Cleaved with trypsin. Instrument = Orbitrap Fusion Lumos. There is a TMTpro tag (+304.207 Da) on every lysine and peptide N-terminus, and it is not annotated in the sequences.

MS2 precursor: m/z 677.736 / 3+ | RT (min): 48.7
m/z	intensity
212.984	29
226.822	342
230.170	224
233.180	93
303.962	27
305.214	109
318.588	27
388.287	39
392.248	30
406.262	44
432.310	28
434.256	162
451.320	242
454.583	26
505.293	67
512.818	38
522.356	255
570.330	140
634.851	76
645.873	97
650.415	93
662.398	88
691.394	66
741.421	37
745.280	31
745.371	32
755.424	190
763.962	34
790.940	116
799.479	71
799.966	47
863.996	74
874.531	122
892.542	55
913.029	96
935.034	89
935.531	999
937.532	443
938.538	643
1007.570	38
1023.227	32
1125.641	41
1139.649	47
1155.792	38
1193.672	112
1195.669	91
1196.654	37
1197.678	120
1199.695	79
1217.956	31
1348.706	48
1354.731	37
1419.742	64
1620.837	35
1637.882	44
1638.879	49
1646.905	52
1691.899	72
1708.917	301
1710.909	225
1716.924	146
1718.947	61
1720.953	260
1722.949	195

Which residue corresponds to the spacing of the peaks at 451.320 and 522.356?
They sit 71.036 apart, and that matches alanine (A) (residue mass 71.037).

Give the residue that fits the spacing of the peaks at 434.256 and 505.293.
The match is alanine (A): gap 71.037, residue mass 71.037.

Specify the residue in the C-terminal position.
Lysine, written K.

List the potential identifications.
1. EASKDT[+27.9949]LQAK (high)

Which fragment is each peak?
451.320	y1+ +K
522.356	y2+ +A
650.415	y3+ +Q
892.542	y5+ +T[+27.9949]L
1007.570	y6+ +D
763.962	y8++ +SK
799.479	y9++ +A
434.256	b1+ +E
505.293	b2+ +A
512.818	b4++ +SK
1139.649	b5+ +D
570.330	b5++
634.851	b6++ +T[+27.9949]
691.394	b7++ +L
755.424	b8++ +Q
790.940	b9++ +A
874.531	y5-H2O+
406.262	a1+
305.214	tag ion

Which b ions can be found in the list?
b1, b2, b4, b5, b6, b7, b8 and b9.